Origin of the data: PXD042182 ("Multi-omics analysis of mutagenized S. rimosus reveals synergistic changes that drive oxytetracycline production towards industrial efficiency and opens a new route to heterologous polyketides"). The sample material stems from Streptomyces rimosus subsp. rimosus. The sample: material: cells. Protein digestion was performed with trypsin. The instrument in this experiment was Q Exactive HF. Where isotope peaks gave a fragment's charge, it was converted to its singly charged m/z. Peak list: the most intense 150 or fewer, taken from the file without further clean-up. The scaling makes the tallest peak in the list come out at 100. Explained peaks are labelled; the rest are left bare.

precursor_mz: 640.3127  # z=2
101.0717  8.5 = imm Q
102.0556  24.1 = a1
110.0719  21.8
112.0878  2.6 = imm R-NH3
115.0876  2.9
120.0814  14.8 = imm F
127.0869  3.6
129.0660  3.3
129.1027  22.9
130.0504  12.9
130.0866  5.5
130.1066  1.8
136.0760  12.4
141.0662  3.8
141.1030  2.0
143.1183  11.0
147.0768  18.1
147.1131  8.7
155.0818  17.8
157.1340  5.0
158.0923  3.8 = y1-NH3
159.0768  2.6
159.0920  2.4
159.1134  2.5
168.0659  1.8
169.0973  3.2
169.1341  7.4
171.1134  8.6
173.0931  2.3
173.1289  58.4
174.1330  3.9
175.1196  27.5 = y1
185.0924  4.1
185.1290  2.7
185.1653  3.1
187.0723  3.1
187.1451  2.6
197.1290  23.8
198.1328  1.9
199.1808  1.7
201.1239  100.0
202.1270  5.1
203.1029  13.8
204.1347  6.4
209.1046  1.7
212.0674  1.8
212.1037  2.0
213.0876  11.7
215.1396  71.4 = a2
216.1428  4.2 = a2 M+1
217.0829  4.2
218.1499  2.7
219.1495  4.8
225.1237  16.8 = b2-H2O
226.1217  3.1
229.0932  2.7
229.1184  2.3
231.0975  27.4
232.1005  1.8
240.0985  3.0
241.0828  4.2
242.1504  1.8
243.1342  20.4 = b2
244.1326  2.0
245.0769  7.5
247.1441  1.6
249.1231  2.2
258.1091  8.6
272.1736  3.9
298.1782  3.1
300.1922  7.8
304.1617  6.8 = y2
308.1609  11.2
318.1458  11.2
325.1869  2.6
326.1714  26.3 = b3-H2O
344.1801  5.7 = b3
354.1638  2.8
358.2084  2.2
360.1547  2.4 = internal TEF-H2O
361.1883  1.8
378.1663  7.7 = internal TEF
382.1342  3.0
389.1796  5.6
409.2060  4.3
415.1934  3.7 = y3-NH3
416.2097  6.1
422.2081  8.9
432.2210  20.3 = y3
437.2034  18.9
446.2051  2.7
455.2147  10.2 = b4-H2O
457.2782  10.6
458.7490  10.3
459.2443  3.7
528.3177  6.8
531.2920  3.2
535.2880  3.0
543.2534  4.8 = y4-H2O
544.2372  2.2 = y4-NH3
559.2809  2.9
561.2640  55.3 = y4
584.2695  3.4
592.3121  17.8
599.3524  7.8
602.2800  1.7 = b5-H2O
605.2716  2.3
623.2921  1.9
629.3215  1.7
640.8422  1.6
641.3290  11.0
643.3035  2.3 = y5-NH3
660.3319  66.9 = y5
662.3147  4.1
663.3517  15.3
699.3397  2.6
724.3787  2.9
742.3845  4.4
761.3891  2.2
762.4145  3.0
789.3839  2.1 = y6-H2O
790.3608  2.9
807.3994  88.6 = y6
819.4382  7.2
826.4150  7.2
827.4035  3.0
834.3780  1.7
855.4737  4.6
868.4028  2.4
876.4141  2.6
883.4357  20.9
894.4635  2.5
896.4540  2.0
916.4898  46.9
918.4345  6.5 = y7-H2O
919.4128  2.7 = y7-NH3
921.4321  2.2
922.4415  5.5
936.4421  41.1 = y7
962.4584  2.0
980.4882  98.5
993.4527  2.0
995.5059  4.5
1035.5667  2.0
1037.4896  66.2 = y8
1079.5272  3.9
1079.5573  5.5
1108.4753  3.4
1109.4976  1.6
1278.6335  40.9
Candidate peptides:
1. ELTEFVEQER 99%
Modifications: none | Monoisotopic mass: 1278.6092 Da | Precursor error: +1.3 ppm | Share of listed intensity explained: 38% | Bond coverage: 8 of 9 | Taxon: Streptomyces rimosus | Measured neutral mass: 1278.611 Da